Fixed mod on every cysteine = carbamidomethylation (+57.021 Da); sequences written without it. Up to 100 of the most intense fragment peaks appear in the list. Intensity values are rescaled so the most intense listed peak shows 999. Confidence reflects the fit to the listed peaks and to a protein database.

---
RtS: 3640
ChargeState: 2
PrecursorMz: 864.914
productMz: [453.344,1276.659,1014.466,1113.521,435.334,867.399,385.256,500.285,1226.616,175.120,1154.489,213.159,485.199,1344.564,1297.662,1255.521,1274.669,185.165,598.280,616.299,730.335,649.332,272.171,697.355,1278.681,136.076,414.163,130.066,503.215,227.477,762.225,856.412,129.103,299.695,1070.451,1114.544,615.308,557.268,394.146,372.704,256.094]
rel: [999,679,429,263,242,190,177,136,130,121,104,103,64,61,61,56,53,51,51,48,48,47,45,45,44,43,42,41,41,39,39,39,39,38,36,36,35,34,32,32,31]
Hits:
1. ASDGTALVFHDDDLPR: 99%
Chemical formula: C74H113N21O27; Calculated mass: 1727.8115 Da; Explained intensity: 47%; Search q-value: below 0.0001; Observed mass: 1727.813 Da
Identified fragments: 175.12 -> y1 | 185.17 -> internal LV-CO | 213.16 -> internal LV | 256.09 -> b3-H2O | 272.17 -> y2 | 385.26 -> y3 | 414.16 -> b5-H2O | 485.20 -> b6-H2O | 500.29 -> y4 | 503.22 -> b6 | 557.27 -> y9++ | 598.28 -> b7-H2O | 615.31 -> y5 | 616.30 -> b7 | 649.33 -> y11++ | 697.36 -> b8-H2O | 730.34 -> y6 | 856.41 -> p-NH3++ | 867.40 -> y7 | 1014.47 -> y8 | 1113.52 -> y9 | 1226.62 -> y10 | 1297.66 -> y11 | 1344.56 -> b13

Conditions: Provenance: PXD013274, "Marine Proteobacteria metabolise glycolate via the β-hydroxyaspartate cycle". Source species: Paracoccus denitrificans PD1222. Conditions of this sample: strain: PD1222; material: cells; time: mid-exponential phase; extract: SDS lysate, tryptic peptides (SP3). Cleavage enzyme: trypsin. The measurements were made on Q Exactive.